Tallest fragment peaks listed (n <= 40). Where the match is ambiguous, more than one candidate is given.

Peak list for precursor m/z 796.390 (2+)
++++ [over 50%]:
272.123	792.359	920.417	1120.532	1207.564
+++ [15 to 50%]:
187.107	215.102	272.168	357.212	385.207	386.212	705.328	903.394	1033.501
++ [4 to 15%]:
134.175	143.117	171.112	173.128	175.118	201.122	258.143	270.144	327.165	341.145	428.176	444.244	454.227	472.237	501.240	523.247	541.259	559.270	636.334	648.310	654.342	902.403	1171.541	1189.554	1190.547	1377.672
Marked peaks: 1207.564 (y11) | 272.123 (b3) | 920.417 (y8) | 792.359 (y7) | 1120.532 (y10) | 705.328 (y6) | 1033.501 (y9) | 187.107 (a2) | 386.212 (y3) | 215.102 (b2) | 385.207 (b4) | 272.168 (y2) | 357.212 (a4) | 903.394 (y8-NH3) | 541.259 (b6-H2O) | 654.342 (b7-H2O) | 472.237 (b5) | 1377.672 (y13) | 902.403 (y8-H2O) | 454.227 (b5-H2O) | 258.143 (internal GLS) | 501.240 (y4) | 648.310 (y5) | 559.270 (b6) | 143.117 (internal GL-CO) | 171.112 (internal GL) | 201.122 (internal LS) | 173.128 (internal LS-CO) | 1190.547 (y11-NH3) | 175.118 (y1) | 444.244 (a5)
First choice: E(+14.02)AGLSSIQSGFDNPR [85%] / anything else [15%]
Mods: methylation on E1; Chemical formula: C67H106N20O25; Explained intensity: 94%; Cleavages seen: 13 of 14; Measured neutral mass: 1590.765 Da

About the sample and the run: Cleavage enzyme: trypsin. Setup: Q Exactive, HCD.